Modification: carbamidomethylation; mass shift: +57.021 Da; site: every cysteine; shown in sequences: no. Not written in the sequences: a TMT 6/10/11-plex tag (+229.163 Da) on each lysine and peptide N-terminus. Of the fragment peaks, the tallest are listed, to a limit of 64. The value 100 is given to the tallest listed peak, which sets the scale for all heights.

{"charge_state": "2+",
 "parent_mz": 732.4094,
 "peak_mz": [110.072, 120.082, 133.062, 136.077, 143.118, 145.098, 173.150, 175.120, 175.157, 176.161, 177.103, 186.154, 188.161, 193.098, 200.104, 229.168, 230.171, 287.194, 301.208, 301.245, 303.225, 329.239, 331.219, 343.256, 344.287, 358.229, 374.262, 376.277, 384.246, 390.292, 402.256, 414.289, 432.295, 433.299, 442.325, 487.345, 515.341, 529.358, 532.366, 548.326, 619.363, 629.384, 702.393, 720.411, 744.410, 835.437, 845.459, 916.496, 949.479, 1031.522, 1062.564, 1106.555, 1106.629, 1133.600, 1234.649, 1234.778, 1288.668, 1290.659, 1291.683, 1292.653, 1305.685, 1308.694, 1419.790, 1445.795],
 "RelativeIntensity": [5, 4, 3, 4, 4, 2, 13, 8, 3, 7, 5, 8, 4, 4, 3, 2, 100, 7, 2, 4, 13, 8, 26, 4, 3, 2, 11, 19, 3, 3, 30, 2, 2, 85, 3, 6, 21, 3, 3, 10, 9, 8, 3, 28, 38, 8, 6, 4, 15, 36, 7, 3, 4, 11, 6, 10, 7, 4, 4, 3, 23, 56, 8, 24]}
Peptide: TALNDTADGK (confidence 0.99)
Modifications: only the fixed ones
Theoretical neutral mass: 1462.8033 Da
Share of listed intensity explained: 64%
Bonds covered: 9 of 9
From protein: Surface antigen domain-containing protein (H16_B1227, Q0K1V7)
Observed mass: 1462.804 Da
Stretches of unproven order: none
Peak labels:
376.277,y1
433.299,y2
548.326,y3
619.363,y4
720.411,y5
835.437,y6
949.479,y7
1062.564,y8
1133.600,y9
331.219,b1
402.256,b2
515.341,b3
629.384,b4
744.410,b5
845.459,b6
916.496,b7
1031.522,b8
702.393,y5-18
384.246,b2-18
303.225,a1
374.262,a2
487.345,a3
230.171,intact tag

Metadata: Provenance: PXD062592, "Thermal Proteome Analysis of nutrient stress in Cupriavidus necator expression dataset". The sample comes from Cupriavidus necator H16. Digestion: trypsin. Run on Q Exactive. The peak lists were processed by MaxQuant, which moves fragments of known charge to their 1+ m/z.